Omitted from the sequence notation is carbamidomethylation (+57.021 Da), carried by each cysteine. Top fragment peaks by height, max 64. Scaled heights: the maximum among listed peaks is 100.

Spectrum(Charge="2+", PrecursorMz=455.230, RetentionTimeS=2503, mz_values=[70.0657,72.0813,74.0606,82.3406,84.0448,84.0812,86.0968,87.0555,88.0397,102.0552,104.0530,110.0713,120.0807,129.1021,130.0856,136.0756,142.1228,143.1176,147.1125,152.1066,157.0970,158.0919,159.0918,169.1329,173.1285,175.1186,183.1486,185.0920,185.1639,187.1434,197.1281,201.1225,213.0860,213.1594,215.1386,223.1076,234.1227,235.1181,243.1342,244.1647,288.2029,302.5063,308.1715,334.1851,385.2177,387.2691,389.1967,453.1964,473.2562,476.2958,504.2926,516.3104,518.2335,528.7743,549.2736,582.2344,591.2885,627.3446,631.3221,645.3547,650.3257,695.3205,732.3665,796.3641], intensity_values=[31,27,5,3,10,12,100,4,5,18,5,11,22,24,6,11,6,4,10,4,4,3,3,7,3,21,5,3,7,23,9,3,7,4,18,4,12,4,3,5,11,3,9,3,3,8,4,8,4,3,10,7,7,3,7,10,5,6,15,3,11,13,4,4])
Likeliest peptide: LTLEM[Oxidation]MR (weak); or LTLEMM[Oxidation]R (weak)
Peaks accounted for for the first candidate: 175.1186 -> y1, 453.1964 -> y3, 582.2344 -> y4, 695.3205 -> y5, 796.3641 -> y6, 215.1386 -> b2, 158.0919 -> y1-NH3, 389.1967 -> y3-CH4SO, 631.3221 -> y5-CH4SO, 732.3665 -> y6-CH4SO, 197.1281 -> b2-H2O, 187.1434 -> a2, 74.0606 -> T immonium, 84.0448 -> E-H2O immonium, 86.0968 -> L/I immonium, 102.0552 -> E immonium, 104.0530 -> M immonium

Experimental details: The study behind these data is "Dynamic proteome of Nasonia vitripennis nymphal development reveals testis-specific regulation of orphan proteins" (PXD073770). Organism of origin: Nasonia vitripennis. enzyme=trypsin. The data come from Q Exactive HF.